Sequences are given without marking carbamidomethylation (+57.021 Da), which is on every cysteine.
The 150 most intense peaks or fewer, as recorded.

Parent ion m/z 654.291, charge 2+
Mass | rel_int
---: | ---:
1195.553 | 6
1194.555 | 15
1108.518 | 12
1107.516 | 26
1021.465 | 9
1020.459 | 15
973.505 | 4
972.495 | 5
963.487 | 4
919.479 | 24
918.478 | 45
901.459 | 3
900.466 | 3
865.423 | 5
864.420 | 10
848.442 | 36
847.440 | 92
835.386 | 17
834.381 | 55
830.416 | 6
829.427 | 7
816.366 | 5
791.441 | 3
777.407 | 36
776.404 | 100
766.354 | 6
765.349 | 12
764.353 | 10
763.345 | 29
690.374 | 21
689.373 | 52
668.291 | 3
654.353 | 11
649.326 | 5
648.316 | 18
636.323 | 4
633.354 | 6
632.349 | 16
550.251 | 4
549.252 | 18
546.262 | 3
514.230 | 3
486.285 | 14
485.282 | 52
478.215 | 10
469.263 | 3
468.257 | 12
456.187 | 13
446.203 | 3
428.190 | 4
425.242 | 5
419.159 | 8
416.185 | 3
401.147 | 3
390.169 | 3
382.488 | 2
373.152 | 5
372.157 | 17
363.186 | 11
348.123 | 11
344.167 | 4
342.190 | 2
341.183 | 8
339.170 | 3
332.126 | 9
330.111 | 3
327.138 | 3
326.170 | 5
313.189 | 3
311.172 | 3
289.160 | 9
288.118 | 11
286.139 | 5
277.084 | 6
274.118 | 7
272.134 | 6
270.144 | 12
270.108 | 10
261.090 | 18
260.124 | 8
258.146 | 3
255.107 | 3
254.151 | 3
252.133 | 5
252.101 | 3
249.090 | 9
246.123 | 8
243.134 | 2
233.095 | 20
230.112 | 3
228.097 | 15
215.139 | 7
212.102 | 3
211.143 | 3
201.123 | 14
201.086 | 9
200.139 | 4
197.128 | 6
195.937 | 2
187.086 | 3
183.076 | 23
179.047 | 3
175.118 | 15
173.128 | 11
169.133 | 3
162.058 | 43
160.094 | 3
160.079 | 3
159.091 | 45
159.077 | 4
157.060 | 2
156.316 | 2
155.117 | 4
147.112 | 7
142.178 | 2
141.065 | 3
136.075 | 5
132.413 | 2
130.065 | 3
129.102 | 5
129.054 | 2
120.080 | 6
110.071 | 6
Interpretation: (ac)-SASWADVADSEK, 0.99
Mods: acetylation on the N-terminus
Theoretical neutral mass: 1306.5677 Da
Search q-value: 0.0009
Order not fixed by the main ion series: S1-A2, S10-E11
Peak annotations: y1 +K 147.112, y3 +SE 363.186, y4 +D 478.215, y5 +A 549.252, y6 +V 648.316, y7 +D 763.345, y8 +A 834.381, y9 +W 1020.459, b2 +(ac)-SA 201.086, b3 +S 288.118, y1-H2O 129.102, y2-H2O 258.146, y8-H2O 816.366, b2-H2O 183.076, b3-H2O 270.108, b4-H2O 456.187, a3 260.124, internal-ADV 286.139, internal-WAD 373.152, immonium W 159.091, immonium W isotope 160.094, y5 isotope 550.251, y7 isotope 764.353, y8 isotope 835.386, y9 isotope 1021.465

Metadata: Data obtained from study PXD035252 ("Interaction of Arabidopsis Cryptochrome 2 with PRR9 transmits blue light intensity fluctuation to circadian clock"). organism=Arabidopsis thaliana. Recorded for this sample: genotype: PRR9:PRR9-GFP transgenic; material: seedlings; treatment: blue light 40 µmol m-2 s-1; time: 5 h blue light from ZT0 (ZT5); medium: MS medium with 3% sucrose; extract: GFP-Trap immunoprecipitation of PRR9-GFP, on-bead trypsin digest. The sample was digested using trypsin. The instrument in this experiment was Orbitrap Fusion Lumos; ions were fragmented by HCD.